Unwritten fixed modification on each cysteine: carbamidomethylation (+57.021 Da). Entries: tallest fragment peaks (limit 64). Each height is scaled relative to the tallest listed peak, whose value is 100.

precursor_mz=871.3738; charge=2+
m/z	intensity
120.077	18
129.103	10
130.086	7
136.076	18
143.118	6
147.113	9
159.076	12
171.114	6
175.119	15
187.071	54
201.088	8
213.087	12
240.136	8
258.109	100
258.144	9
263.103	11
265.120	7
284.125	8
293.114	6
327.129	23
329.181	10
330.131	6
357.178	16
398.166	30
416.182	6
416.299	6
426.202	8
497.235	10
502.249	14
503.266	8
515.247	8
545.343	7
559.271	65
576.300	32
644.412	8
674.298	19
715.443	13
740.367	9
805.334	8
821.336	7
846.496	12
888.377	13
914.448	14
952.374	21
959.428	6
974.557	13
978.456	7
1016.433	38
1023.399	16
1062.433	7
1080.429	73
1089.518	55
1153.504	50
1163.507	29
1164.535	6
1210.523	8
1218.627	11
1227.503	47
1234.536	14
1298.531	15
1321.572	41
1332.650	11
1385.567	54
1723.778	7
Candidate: DAAVSAFGAMM(+15.99)DGPEEK [tentative]; or DAAVSAFGAM(+15.99)MDGPEEK [tentative]
Protein match: Importin-95 (SMACR_05454, A0A8S8ZI08); Residues: 389-405; Protein's organism: Sordaria macrospora; Neutral mass: 1740.733 Da
Peaks accounted for (first sequence): 258.109 b3; 1080.429 y10; 559.271 y5; 1385.567 y13; 187.071 b2; 1227.503 y11; 1321.572 y13-CH4SO; 1016.433 y10-CH4SO; 1163.507 y11-CH4SO; 952.374 y8; 674.298 y6; 1023.399 y9; 357.178 b4; 1298.531 y12; 1234.536 y12-CH4SO; 502.249 y4; 888.377 y8-CH4SO; 159.076 a2; 329.181 a4; 497.235 b6-H2O; 129.103 y1-H2O; 258.144 y2-H2O; 147.113 y1; 284.125 int(GPE); 515.247 b6; 426.202 b5-H2O; 1062.433 y10-H2O; 821.336 y7; 130.086 y1-NH3; 143.118 int(AV-CO); 171.114 int(AV)

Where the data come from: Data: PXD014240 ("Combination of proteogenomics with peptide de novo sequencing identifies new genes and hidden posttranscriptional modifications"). Species: Sordaria macrospora. The sample: strain: R19027 (wild type); genotype: wild type; genome: PRJNA391581; material: mycelium; time: 7 days; medium: BMM liquid medium; method: trypsin digestion, pH 8. Proteins were proteolysed with trypsin.